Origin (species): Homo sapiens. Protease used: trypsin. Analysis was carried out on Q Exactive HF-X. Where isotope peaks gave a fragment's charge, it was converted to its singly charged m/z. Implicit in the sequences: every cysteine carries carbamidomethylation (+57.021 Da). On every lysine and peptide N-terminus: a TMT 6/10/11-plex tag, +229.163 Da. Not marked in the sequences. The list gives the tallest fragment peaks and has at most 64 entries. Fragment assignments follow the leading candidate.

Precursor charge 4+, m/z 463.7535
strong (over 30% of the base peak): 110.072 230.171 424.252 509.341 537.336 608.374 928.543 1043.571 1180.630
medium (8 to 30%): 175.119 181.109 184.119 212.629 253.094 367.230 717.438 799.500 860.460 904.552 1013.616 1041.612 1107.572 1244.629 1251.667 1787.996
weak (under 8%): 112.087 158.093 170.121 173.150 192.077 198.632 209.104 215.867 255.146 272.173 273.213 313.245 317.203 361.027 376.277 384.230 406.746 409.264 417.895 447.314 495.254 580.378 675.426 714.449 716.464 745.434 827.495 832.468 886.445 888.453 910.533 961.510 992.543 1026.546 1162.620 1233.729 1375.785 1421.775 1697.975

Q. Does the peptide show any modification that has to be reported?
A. Yes. Present: oxidation on M8.

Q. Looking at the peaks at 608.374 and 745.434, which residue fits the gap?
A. Here the gap is 137.060, a match for histidine (H) with its residue mass of 137.059.

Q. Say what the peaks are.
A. 175.119 y1 +R, 272.173 y2 +P, 716.464 y4 +KS, 992.543 y6 +EM[Oxidation], 1107.572 y7 +D, 1244.629 y8 +H, 367.230 b1 +H, 184.119 b1^2+, 424.252 b2 +G, 212.629 b2^2+, 537.336 b3 +L, 608.374 b4 +A, 745.434 b5 +H, 860.460 b6 +D, 495.254 b7^2+ +E, 158.093 y1-17, 255.146 y2-17, 799.500 y5-64, 928.543 y6-64, 1043.571 y7-64, 1180.630 y8-64, 1251.667 y9-64, 1421.775 y11-64, 509.341 a3, 580.378 a4, 717.438 a5, 832.468 a6, 181.109 internal-AH-28, 209.104 internal-AH, 253.094 internal-HD, 110.072 imm(H), 112.087 imm(R-17), 230.171 cleaved tag

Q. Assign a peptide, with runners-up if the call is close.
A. HGLAHDEM[Oxidation]KSPR
Posterior probability: 99%
Runners-up: none

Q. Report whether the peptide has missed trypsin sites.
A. 1 skipped, after K9.

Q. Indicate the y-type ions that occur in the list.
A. y1, y2, y4, y6, y7 and y8.

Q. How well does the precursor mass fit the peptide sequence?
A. Calculated m/z 463.7530 implies an error of +1.2 ppm.